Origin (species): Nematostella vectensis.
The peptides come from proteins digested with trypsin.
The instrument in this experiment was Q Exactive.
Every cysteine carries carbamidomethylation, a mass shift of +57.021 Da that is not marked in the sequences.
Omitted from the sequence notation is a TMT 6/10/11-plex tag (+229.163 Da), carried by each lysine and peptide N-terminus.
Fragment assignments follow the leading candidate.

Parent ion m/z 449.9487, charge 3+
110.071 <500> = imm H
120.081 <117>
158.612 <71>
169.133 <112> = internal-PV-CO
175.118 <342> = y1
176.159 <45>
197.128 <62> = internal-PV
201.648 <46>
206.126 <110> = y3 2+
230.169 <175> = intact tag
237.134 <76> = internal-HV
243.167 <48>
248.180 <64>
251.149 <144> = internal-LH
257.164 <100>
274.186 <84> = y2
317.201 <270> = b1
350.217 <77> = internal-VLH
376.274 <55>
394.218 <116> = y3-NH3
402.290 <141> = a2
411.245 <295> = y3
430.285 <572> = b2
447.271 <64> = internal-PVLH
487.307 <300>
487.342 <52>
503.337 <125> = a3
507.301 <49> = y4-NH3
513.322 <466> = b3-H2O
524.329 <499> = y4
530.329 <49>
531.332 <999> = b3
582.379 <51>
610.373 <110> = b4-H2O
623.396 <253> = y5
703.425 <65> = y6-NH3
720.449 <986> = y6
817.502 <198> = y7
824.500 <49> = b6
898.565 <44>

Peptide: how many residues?
10 residues in total.

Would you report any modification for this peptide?
No modification to report.

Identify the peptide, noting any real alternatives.
  SLTPPVLHVR (confidence 99%)

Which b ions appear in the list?
b1, b2, b3 and b6.

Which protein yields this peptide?
Mini-chromosome maintenance complex-binding protein (NEMVEDRAFT_v1g160748, A7RN02), residues 328 to 337.

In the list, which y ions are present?
y1, y2, y3, y4, y5, y6 and y7.

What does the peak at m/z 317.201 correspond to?
The peak at m/z 317.201 is assigned to b1, which represents the first residue (S), charge 1+.